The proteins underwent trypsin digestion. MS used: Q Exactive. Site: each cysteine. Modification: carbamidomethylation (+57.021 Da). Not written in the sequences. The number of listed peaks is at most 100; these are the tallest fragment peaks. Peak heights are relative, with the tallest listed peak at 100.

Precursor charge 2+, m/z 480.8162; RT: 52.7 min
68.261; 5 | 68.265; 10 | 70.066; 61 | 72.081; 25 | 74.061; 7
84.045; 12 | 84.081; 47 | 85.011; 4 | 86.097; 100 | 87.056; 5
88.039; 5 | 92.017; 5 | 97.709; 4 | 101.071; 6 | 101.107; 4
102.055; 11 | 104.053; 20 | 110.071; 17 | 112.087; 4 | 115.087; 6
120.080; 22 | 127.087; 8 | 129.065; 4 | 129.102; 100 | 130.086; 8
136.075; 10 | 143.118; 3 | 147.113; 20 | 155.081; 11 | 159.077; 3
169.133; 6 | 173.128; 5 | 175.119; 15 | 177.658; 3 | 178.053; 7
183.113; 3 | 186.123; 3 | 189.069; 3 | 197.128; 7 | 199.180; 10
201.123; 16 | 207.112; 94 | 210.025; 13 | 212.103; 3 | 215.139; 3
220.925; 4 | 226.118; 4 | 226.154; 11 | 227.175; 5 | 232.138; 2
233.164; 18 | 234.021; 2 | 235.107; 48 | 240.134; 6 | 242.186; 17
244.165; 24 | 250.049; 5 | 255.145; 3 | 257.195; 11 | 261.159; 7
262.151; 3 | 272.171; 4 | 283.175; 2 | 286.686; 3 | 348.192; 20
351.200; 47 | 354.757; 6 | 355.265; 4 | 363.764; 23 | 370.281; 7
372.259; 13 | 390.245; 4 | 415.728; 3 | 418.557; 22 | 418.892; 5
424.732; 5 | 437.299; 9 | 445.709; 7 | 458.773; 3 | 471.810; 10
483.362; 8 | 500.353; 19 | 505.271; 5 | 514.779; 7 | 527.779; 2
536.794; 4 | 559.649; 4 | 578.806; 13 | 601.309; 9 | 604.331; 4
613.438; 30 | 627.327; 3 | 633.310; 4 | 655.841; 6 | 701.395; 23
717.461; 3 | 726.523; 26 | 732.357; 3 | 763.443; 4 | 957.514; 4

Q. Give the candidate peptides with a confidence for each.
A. SFILKKPK (prob. 99%)

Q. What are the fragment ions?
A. imm(L/I) 86.097 | y(1)-H2O 129.102 | a(2) 207.112 | imm(P) 70.066 | b(2) 235.107 | imm(K-NH3) 84.081 | y(5) 613.438 | y(6) 726.523 | y(2) 244.165 | y(6)++ 363.764 | imm(F) 120.080 | b(3) 348.192 | y(1) 147.113 | y(4) 500.353 | internal FI-CO 233.164 | internal LK 242.186 | y(3) 372.259 | y(2)-H2O 226.154 | internal KK 257.195 | precursor-H2O++ 471.810 | internal IL-CO 199.180 | y(7)++ 437.299 | internal ILKK 483.362 | y(1)-NH3 130.086 | internal FI 261.159 | internal LKK 370.281 | internal IL 227.175 | imm(K) 101.107 | b(6) 717.461

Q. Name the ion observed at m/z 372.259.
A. The annotation at m/z 372.259 is y(3), which stands for the last 3 residues (KPK), charge 1+.

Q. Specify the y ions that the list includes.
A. y1, y2, y3, y4, y5, y6 and y7.

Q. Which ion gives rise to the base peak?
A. The peak at m/z 86.097 is the ion imm(L/I), which here means the immonium ion of leucine or isoleucine.